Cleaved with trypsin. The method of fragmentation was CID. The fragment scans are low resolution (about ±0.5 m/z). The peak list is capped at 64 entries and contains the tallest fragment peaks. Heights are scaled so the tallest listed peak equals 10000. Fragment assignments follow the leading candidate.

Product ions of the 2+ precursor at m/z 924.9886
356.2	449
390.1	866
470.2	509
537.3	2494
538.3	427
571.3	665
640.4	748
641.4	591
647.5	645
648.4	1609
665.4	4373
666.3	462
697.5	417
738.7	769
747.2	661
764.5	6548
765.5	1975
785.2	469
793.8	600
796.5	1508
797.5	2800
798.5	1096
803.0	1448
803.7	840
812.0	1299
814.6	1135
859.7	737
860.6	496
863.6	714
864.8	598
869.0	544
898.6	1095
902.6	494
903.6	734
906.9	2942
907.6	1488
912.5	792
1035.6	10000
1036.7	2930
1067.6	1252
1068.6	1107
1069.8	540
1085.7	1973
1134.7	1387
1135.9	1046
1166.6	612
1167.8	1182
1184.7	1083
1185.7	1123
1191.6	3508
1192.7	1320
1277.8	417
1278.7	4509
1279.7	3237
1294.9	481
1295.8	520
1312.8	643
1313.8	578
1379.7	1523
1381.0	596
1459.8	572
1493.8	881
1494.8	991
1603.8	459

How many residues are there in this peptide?
Number of residues: 18.

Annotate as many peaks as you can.
356.2,b3+
390.1,y4+
470.2,b4+
537.3,y5+
538.3,y5+ isotope
571.3,b5+
640.4,b6-H2O+
647.5,y6-H2O+
648.4,y6-NH3+
665.4,y6+
666.3,y6+ isotope
764.5,y7+
765.5,y7+ isotope
796.5,b8-H2O+
797.5,b8-NH3+
798.5,b8-NH3+ isotope
803.0,y16-H2O++
812.0,y16++
814.6,b8+
863.6,y8+
902.6,y9-H2O+
903.6,y9-NH3+
912.5,b9-NH3+
1035.6,y10+
1036.7,y10+ isotope
1067.6,b11-H2O+
1085.7,b11+
1134.7,y11+
1166.6,b12-H2O+
1184.7,b12+
1191.6,y12+
1192.7,y12+ isotope
1278.7,y13+
1279.7,y13+ isotope
1295.8,b13-NH3+
1312.8,b13+
1313.8,b13+ isotope
1379.7,y14+
1459.8,b14+
1493.8,y15+
1494.8,y15+ isotope
1603.8,b16+

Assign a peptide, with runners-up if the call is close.
LLENTSGVDGVVQFGSVK
Probability: 99%

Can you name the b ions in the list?
b3, b4, b5, b8, b11, b12, b13, b14 and b16.